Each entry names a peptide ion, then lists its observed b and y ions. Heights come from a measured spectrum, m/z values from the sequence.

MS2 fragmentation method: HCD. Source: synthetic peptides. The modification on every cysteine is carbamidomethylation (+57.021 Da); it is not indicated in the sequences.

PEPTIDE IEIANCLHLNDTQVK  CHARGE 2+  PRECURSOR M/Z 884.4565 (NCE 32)
147.113; 51 "y1+"
243.134; 99 "b2+"
246.181; 23 "y2+"
356.218; 22 "b3+"
374.240; 12 "y3+"
427.255; 9 "b4+"
475.287; 20 "y4+"
614.311; 7 "y10++"
671.333; 30 "y11++"
704.357; 23 "y6+"
706.851; 22 "y12++"
763.393; 15 "y13++"
817.441; 27 "y7+"
827.914; 10 "y14++"
951.472; 14 "b8+"
954.500; 38 "y8+"
1064.556; 14 "b9+"
1067.584; 14 "y9+"
1227.615; 12 "y10+"
1341.658; 100 "y11+"
1412.695; 13 "y12+"
1522.732; 9 "b13+"

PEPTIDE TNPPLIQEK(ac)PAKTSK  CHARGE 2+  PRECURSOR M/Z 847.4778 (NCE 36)
147.113; 9 "y1+"
216.098; 54 "b2+"
234.145; 16 "y2+"
335.193; 45 "y3+"
463.287; 9 "y4+"
631.377; 66 "y6+"
691.406; 23 "y12++"
739.932; 100 "y13++"
801.483; 18 "y7+"
930.525; 15 "y8+"
1058.584; 16 "y9+"
1171.668; 17 "y10+"
1284.752; 7 "y11+"
1381.805; 23 "y12+"
1478.858; 6 "y13+"

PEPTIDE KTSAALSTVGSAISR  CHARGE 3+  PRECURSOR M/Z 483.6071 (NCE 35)
175.119; 10 "y1+"
262.151; 8 "y2+"
375.235; 14 "y3+"
388.219; 3 "b4+"
446.272; 13 "y4+"
459.256; 19 "b5+"
533.304; 17 "y5+"
572.340; 18 "b6+"
590.326; 100 "y6+"
659.372; 4 "b7+"
689.394; 16 "y7+"
760.420; 13 "b8+"
790.442; 4 "y8+"
877.474; 2 "y9+"
916.510; 1 "b10+"

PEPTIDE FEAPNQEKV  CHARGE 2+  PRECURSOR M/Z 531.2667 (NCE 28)
118.086; 2 "y1+"
246.181; 6 "y2+"
277.118; 100 "b2+"
348.155; 22 "b3+"
357.693; 14 "y6++"
375.224; 2 "y3+"
393.211; 18 "y7++"
503.282; 4 "y4+"
617.325; 6 "y5+"
687.310; 1 "b6+"
714.378; 85 "y6+"
785.415; 95 "y7+"
816.352; 4 "b7+"
914.458; 16 "y8+"

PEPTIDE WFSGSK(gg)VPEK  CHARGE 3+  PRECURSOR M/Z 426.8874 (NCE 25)
147.113; 12 "y1+"
187.108; 3 "y3++"
276.155; 8 "y2+"
334.155; 10 "b2+"
357.711; 2 "y5++"
373.208; 100 "y3+"
401.227; 4 "y6++"
429.738; 3 "y7++"
472.277; 25 "y4+"
473.254; 12 "y8++"
478.208; 2 "b4+"
546.788; 7 "y9++"
565.241; 5 "b5+"
714.414; 3 "y5+"
801.446; 4 "y6+"
807.378; 2 "b6+"
858.468; 6 "y7+"
945.500; 3 "y8+"

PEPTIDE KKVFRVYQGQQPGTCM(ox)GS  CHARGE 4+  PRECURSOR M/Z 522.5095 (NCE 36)
106.050; 28 "y1+"
129.102; 56 "b2++"
163.071; 16 "y2+"
257.197; 8 "b2+"
310.107; 8 "y3+"
350.547; 2 "b8+++"
356.266; 4 "b3+"
369.554; 8 "b9+++"
412.240; 10 "b10+++"
454.926; 4 "b11+++"
461.287; 12 "b7++"
470.137; 7 "y4+"
487.277; 1 "b12+++"
525.316; 36 "b8++"
539.967; 3 "b14+++"
553.827; 60 "b9++"
571.185; 2 "y5+"
617.856; 100 "b10++"
681.886; 43 "b11++"
725.259; 34 "y7+"
758.923; 3 "b13++"
809.447; 2 "b14++"
921.567; 4 "b7+"
1049.625; 2 "b8+"
1234.705; 2 "b10+"

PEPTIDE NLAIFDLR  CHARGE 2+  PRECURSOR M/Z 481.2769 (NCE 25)
175.119; 1 "y1+"
228.134; 46 "b2+"
288.203; 25 "y2+"
299.171; 29 "b3+"
332.195; 1 "y5++"
403.230; 4 "y3+"
412.255; 3 "b4+"
550.298; 30 "y4+"
663.382; 44 "y5+"
734.420; 100 "y6+"
847.504; 1 "y7+"

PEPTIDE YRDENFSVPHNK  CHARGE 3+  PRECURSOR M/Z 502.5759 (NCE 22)
147.113; 2 "y1+"
248.137; 22 "y4++"
261.156; 6 "y2+"
297.672; 2 "y5++"
339.646; 4 "b5++"
341.188; 5 "y6++"
398.215; 4 "y3+"
413.180; 6 "b6++"
414.722; 4 "y7++"
456.696; 13 "b7++"
471.743; 1 "y8++"
495.267; 100 "y4+"
506.230; 4 "b8++"
564.241; 2 "b4+"
594.336; 13 "y5+"
623.286; 5 "b10++"
678.284; 19 "b5+"
680.307; 4 "b11++"
681.368; 20 "y6+"
825.353; 11 "b6+"
828.436; 2 "y7+"
912.385; 16 "b7+"
1011.453; 8 "b8+"

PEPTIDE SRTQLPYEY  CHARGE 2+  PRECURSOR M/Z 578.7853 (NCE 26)
182.081; 39 "y1+"
244.140; 1 "b2+"
293.669; 2 "b5++"
311.124; 8 "y2+"
342.195; 22 "b6++"
423.727; 6 "b7++"
473.247; 8 "b4+"
474.187; 2 "y3+"
488.248; 19 "b8++"
571.240; 36 "y4+"
586.331; 100 "b5+"
683.383; 3 "b6+"
684.324; 3 "y5+"
846.447; 52 "b7+"
975.489; 57 "b8+"

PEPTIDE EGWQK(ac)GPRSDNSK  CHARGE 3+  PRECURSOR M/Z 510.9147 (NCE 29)
147.113; 8 "y1+"
187.071; 2 "b2+"
234.145; 5 "y2+"
348.188; 8 "y3+"
402.204; 13 "y7++"
430.715; 91 "y8++"
491.249; 2 "b8++"
515.767; 100 "y9++"
550.247; 2 "y5+"
579.797; 62 "y10++"
672.836; 16 "y11++"
701.347; 14 "y12++"
860.422; 5 "y8+"
1030.528; 2 "y9+"

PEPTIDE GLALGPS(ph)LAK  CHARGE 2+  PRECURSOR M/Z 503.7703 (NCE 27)
147.113; 5 "y1+"
171.113; 52 "b2+"
218.150; 2 "y2+"
242.150; 79 "b3+"
298.146; 1 "y5++"
326.657; 2 "y6++"
331.234; 6 "y3+"
355.234; 6 "b4+"
383.199; 11 "y7++"
412.255; 3 "b5+"
418.717; 8 "y8++"
498.232; 2 "y4+"
595.285; 9 "y5+"
652.307; 100 "y6+"
765.391; 40 "y7+"
836.428; 48 "y8+"

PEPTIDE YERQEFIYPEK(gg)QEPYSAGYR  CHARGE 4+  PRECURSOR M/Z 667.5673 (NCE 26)
175.119; 2 "y1+"
277.140; 1 "y5++"
353.661; 2 "b5++"
395.204; 9 "y3+"
407.198; 17 "y7++"
427.196; 10 "b6++"
449.214; 1 "b3+"
466.241; 10 "y4+"
483.738; 8 "b7++"
513.579; 3 "y12+++"
553.273; 29 "y5+"
565.269; 5 "b8++"
567.934; 1 "y13+++"
577.273; 1 "b4+"
656.818; 5 "y10++"
706.315; 9 "b5+"
716.336; 10 "y6+"
721.339; 2 "y11++"
769.865; 100 "y12++"
813.389; 30 "y7+"
851.397; 31 "y13++"
853.384; 28 "b6+"
863.415; 1 "b12++"
907.939; 2 "y14++"
927.936; 5 "b13++"
942.432; 5 "y8+"
966.468; 43 "b7+"
1070.490; 4 "y9+"
1129.531; 19 "b8+"

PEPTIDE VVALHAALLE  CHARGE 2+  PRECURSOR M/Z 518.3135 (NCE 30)
148.060; 80 "y1+"
199.144; 27 "b2+"
261.145; 42 "y2+"
270.181; 4 "b3+"
331.703; 6 "b7++"
388.245; 3 "b8++"
520.324; 10 "b5+"
591.361; 20 "b6+"
653.362; 6 "y6+"
662.398; 68 "b7+"
766.446; 5 "y7+"
775.482; 100 "b8+"
837.483; 29 "y8+"
888.567; 16 "b9+"
936.551; 5 "y9+"